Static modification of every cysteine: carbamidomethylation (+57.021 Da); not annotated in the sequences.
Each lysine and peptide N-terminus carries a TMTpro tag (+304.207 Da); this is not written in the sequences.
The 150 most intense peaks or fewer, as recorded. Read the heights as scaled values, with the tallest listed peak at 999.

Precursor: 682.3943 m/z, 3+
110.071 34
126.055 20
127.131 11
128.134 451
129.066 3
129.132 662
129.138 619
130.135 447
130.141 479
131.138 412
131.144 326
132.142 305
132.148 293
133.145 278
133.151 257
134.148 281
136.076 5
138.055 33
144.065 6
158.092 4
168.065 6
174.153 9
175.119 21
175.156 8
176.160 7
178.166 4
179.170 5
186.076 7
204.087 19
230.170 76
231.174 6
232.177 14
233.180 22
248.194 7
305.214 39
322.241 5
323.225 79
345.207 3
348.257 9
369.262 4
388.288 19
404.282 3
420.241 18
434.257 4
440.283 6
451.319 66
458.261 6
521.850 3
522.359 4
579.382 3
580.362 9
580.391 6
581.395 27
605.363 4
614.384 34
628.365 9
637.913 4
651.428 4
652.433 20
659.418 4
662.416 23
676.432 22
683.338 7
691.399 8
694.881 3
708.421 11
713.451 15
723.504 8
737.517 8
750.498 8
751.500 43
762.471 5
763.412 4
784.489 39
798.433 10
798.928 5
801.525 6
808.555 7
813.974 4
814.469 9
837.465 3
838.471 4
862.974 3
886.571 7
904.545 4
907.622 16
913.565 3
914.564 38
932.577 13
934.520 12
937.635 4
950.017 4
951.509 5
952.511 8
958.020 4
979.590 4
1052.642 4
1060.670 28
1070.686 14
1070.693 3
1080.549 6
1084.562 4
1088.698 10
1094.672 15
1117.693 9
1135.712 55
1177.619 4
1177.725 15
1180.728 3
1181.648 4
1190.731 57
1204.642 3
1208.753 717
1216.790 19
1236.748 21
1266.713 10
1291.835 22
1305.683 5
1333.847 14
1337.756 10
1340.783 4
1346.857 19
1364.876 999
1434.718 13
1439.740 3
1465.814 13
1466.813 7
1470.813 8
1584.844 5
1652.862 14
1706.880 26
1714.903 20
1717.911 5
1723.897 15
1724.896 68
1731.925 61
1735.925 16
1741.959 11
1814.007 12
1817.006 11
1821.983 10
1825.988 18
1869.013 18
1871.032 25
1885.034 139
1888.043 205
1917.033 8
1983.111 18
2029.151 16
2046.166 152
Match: DKLENEQEK, 90%
Elemental formula: C70[13C]21H152N16[15N]6O29 | Calculated monoisotopic mass: 2044.1622 Da | Mass error: -0.6 ppm | Bonds covered: 7 of 8 | Organism: Rattus norvegicus
Assignments: 129.132 = reporter ion, 129.138 = reporter ion, 130.141 = reporter ion, 128.134 = reporter ion, 130.135 = reporter ion, 131.138 = reporter ion, 131.144 = reporter ion, 132.142 = reporter ion, 132.148 = reporter ion, 134.148 = reporter ion, 133.145 = reporter ion, 133.151 = reporter ion, 451.319 = y1, 305.214 = tag ion, 420.241 = b1, 1094.672 = b4, 1465.814 = b7, 708.421 = y3, 127.131 = reporter ion, 1337.756 = b6, 580.362 = y2, 691.399 = y3-NH3, 1466.813 = b7 iso1, 1080.549 = y6, 951.509 = y5, 937.635 = a3, 837.465 = y4

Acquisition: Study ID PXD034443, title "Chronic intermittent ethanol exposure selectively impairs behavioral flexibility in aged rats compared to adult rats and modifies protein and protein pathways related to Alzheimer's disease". Source species: Rattus norvegicus. Conditions of this sample: material: hippocampus; time: aged (70 weeks old at start); tmt mix: ethanol gavage and water gavage rats; fraction: 21. Proteins were proteolysed with trypsin. MS instrument: Q Exactive HF.